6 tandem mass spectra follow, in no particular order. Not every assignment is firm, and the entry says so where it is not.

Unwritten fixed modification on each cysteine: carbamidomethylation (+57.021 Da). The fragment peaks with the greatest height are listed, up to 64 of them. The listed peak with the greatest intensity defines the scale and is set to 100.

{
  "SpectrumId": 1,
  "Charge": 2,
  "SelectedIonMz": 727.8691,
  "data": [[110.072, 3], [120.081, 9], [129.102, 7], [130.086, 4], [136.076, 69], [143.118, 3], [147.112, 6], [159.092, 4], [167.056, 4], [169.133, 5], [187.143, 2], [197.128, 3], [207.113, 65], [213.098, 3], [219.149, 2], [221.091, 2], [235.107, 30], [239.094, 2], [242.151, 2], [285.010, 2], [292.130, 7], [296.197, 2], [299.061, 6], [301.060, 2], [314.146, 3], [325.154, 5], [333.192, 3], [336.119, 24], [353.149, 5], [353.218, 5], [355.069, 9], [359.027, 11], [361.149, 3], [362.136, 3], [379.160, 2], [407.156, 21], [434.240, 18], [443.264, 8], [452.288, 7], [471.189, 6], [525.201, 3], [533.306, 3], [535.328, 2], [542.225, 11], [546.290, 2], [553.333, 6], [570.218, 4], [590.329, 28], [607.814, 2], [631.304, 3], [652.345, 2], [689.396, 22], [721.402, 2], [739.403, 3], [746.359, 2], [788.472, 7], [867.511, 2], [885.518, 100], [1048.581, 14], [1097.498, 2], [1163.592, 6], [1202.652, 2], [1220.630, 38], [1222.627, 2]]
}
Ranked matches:
1. AYGDYPVVGVTWK, probability 99%
Precursor error: -0.4 ppm | Share of listed intensity explained: 82% | Bond coverage: 11 of 12
Assignments: y1-18 129.102, y1-17 130.086, immonium Y 136.076, y1 147.112, immonium W 159.092, internal-PV-28 169.133, internal-PV 197.128, a2 207.113, internal-YG 221.091, b2 235.107, b3 292.130, internal-PVV 296.197, y2 333.192, internal-YGD 336.119, internal-PVVG 353.218, a4 379.160, b4 407.156, y3 434.240, y8(2+) 443.264, internal-PVVGV 452.288, y4 533.306, a5 542.225, internal-PVVGVT 553.333, b5 570.218, y5 590.329, y6 689.396, y7 788.472, y8-18 867.511, y8 885.518, y9 1048.581, y11 1220.630

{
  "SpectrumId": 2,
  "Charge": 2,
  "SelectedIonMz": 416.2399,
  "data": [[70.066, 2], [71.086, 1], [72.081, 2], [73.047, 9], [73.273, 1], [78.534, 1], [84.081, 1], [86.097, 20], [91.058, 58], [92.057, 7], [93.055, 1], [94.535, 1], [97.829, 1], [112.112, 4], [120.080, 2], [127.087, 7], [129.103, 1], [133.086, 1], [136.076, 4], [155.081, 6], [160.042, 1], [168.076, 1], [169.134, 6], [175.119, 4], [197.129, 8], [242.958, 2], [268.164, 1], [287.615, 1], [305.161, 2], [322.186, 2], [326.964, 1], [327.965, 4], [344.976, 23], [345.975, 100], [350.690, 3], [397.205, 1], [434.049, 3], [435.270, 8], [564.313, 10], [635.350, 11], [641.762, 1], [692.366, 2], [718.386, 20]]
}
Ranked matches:
1. GPIEFIR, probability 85%
2. something else, probability 15%
Precursor error: +0.3 ppm | Share of listed intensity explained: 18% | Bond coverage: 4 of 6 | Taxon: Flavobacterium johnsoniae
Assignments: immonium P 70.066, immonium L/I 86.097, immonium F 120.080, a2 127.087, b2 155.081, y1 175.119, b3 268.164, b4 397.205, y3 435.270, y4 564.313

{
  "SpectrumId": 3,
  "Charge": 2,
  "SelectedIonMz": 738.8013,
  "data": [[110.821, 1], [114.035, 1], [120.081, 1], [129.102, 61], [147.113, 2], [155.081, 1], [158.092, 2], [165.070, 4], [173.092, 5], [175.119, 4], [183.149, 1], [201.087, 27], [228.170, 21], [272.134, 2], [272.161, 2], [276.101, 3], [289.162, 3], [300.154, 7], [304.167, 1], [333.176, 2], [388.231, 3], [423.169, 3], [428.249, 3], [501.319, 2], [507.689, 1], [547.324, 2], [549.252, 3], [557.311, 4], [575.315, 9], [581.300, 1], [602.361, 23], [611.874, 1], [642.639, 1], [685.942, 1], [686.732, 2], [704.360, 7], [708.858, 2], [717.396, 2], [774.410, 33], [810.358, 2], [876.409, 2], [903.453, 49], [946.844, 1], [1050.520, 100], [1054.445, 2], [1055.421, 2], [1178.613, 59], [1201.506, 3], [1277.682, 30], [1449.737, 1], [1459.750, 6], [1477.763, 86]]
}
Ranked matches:
1. M[Oxidation]QFDENFSEGEK, probability 90%
Precursor error: +0.4 ppm | Share of listed intensity explained: 14% | Bond coverage: 6 of 11
Assignments: immonium F 120.081, y1-18 129.102, y1 147.113, b2 276.101, y3 333.176, b3 423.169, y5 549.252, y7 810.358, y9 1054.445, y10 1201.506

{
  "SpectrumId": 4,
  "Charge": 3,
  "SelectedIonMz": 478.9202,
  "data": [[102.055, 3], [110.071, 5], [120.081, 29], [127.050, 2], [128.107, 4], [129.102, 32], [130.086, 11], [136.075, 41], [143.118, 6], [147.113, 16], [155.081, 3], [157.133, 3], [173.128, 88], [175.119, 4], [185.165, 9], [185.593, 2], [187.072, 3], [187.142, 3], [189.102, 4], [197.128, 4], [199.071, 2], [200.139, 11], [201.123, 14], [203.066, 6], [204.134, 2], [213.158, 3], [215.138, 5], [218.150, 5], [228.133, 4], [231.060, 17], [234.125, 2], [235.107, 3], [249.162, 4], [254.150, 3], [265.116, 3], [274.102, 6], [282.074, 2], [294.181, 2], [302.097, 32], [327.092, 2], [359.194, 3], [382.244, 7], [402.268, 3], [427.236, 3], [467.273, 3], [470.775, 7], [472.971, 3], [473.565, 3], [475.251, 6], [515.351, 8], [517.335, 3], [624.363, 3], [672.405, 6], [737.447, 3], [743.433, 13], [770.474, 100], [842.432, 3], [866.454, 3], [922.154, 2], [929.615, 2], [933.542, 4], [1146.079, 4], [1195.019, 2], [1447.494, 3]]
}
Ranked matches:
1. SLDDAYPGVKLEK, probability 90%
Precursor error: -1.0 ppm | Share of listed intensity explained: 65% | Bond coverage: 5 of 12 | Taxon: Flavobacterium johnsoniae
Assignments: immonium E 102.055, y1-18 129.102, y1-17 130.086, immonium Y 136.075, y1 147.113, internal-PG 155.081, a2 173.128, internal-DA 187.072, b2 201.123, internal-DD-28 203.066, internal-DD 231.060, internal-AY 235.107, internal-PGV 254.150, internal-DDA 302.097, internal-PGVK 382.244, y8(2+) 467.273, y4 517.335, y7 770.474, y8 933.542

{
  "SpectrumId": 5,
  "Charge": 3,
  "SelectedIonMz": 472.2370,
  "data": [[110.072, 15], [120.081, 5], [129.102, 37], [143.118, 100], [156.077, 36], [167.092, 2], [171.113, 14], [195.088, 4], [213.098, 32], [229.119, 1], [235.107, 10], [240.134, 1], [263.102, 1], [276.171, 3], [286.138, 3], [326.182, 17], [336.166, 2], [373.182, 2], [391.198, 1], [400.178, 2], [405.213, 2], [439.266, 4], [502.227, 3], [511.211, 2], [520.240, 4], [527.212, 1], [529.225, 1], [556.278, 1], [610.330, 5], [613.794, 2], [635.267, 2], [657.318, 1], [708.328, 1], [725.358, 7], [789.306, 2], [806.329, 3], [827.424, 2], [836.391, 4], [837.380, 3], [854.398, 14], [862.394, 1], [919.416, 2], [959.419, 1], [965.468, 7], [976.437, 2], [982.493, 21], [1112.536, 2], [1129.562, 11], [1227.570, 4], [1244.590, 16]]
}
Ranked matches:
1. AVFSNIWETGYK, probability 60%
2. something else, probability 40%
Assignments: immonium F 120.081, y1-18 129.102, a2 143.118, b2 171.113, b4 405.213, b5-17 502.227, y10-18(2+) 613.794, y10-17 1227.570, y10 1244.590

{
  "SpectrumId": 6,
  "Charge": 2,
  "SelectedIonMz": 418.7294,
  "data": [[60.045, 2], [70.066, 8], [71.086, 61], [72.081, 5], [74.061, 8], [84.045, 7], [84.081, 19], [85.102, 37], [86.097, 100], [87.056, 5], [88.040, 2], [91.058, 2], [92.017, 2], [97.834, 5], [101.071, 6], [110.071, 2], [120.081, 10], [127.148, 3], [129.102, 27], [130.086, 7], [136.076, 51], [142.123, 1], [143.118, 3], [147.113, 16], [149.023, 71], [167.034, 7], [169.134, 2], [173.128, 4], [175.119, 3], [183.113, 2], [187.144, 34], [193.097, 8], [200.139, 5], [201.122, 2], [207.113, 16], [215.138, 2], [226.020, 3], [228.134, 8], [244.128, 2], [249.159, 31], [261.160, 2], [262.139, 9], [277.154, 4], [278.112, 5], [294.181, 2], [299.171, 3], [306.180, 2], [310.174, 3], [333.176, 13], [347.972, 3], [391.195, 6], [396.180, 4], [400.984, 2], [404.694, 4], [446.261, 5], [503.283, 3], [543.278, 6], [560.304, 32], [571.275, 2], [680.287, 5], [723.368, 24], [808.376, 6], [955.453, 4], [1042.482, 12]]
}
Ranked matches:
1. LYNLADK, probability 99%
Precursor error: +0.3 ppm | Share of listed intensity explained: 51% | Bond coverage: 6 of 6 | Taxon: Flavobacterium johnsoniae
Assignments: immonium K-17 84.081, immonium L/I 86.097, immonium N 87.056, immonium D 88.040, y1-18 129.102, y1-17 130.086, immonium Y 136.076, y1 147.113, internal-NL-28 200.139, internal-NL 228.134, y2-18 244.128, a2 249.159, y2 262.139, b2 277.154, internal-YN 278.112, internal-NLA 299.171, y3 333.176, b3 391.195, y4 446.261, y5-17 543.278, y5 560.304, y6 723.368

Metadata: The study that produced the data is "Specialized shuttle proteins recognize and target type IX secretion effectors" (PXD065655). Source organism: Flavobacterium johnsoniae. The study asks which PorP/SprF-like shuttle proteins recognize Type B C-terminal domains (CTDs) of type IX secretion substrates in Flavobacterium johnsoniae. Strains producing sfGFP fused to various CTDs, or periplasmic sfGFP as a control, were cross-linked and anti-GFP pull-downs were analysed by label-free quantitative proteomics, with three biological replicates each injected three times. Digestion: trypsin. Source instrument: Q Exactive Plus. Multiply charged fragments may be listed at their singly charged m/z, since the data were charge-deconvoluted.